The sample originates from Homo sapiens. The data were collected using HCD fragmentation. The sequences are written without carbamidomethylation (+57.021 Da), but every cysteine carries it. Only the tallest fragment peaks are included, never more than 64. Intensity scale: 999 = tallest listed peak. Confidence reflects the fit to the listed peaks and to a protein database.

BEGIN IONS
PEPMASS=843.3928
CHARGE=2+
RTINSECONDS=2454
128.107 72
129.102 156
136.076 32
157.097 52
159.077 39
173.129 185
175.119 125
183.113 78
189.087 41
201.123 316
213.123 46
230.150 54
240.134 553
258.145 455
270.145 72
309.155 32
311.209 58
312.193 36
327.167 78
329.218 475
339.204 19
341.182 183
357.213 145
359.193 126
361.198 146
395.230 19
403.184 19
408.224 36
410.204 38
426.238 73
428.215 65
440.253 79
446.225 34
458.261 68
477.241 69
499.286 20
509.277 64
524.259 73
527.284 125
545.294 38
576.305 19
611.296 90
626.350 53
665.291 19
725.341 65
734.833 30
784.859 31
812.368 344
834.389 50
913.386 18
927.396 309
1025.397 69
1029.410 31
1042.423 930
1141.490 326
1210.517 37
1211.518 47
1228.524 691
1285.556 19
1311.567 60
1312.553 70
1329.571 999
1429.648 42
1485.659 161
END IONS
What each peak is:
  129.102 int(GV-CO)
  136.076 imm. Y
  157.097 int(GV)
  159.077 int(TG)
  173.129 a2
  175.119 y1
  183.113 b2-H2O
  189.087 int(TS)
  201.123 b2
  230.150 a3
  240.134 b3-H2O
  258.145 b3
  329.218 a4
  339.204 b4-H2O
  357.213 b4
  359.193 int(TGVT)
  361.198 y2
  403.184 int(TSVD)
  440.253 b5-H2O
  458.261 b5
  524.259 y3
  527.284 b6-H2O
  545.294 b6
  611.296 y4
  626.350 b7-H2O
  665.291 y11(2+)
  725.341 y5
  784.859 y14-H2O(2+)
  812.368 y6
  834.389 prec-H2O(2+)
  927.396 y7
  1025.397 y8-NH3
  1042.423 y8
  1141.490 y9
  1210.517 y10-H2O
  1211.518 y10-H2O 13C
  1228.524 y10
  1311.567 y11-H2O
  1312.553 y11-NH3
  1329.571 y11
  1485.659 y13
Potential peptides: {"VTGVTSVDDSNSYWR": 0.99}
Mods: none | Mass error: +1.0 ppm | Backbone bonds with an ion: 13 of 14 | Species: Homo sapiens | Stretches of unproven order: V1-T2